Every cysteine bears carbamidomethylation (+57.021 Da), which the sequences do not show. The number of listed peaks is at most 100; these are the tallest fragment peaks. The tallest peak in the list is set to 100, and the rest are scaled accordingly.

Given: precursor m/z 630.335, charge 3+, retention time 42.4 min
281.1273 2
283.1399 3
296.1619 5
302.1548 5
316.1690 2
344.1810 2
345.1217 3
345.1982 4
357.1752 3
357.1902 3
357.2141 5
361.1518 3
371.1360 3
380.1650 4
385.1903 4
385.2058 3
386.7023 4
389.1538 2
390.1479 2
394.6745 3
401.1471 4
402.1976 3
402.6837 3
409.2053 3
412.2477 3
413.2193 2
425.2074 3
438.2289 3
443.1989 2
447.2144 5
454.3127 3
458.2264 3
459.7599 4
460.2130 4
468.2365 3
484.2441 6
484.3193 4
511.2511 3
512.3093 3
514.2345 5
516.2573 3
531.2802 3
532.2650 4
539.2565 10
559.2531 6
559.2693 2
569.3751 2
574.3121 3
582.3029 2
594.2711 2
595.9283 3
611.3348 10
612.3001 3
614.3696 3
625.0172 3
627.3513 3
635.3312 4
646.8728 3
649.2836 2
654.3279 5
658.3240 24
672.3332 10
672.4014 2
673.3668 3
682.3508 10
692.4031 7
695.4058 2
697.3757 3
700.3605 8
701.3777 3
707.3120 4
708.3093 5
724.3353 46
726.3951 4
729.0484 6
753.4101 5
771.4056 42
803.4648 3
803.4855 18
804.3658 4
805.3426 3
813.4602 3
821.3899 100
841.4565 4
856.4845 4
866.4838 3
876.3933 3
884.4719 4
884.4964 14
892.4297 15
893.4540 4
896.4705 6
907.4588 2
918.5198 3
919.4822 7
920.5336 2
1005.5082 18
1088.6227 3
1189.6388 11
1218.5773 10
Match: VLLGEGMAILAPNANSYR (confidence 0.99)
Mods: none | Elemental formula: C83H137N23O25S | Matched intensity: 49% | Bond coverage: 9 of 17 | Taxon: Caulobacter vibrioides | Order not fixed by the main ion series: V1-E5, G6-M7, N13-A14, S16-R18
Fragment ions: y3 +SYR at 425.2074, y4 +N at 539.2565, y6 +NA at 724.3353, y7 +P at 821.3899, y8 +A at 892.4297, y9 +L at 1005.5082, y11 +AI at 1189.6388, b5 at 512.3093, b7 +GM at 700.3605, b8 +A at 771.4056, b9 +I at 884.4964, y6-17 at 707.3120, y7-17 at 804.3658, y7-18^2 at 402.1976, y7-17^2 at 402.6837, b7-18 at 682.3508, b8-18 at 753.4101, b9-18 at 866.4838, APN internal at 283.1399, MAI internal at 316.1690, LGEG internal at 357.1752
Apparently also in the isolation window: LAAEITAMGIDPHALLPR, charge 3, m/z 630.35; its peaks: b4 at 385.2058, y5 at 569.3751, y7 at 803.4855, y8 at 918.5198, y10 at 1088.6227

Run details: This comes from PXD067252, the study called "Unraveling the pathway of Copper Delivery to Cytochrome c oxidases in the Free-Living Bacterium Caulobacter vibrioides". The biological material was derived from Caulobacter vibrioides NA1000. Sample conditions: strain: NA1000; material: whole cells. For digestion, trypsin was used. Instrument = timsTOF Pro.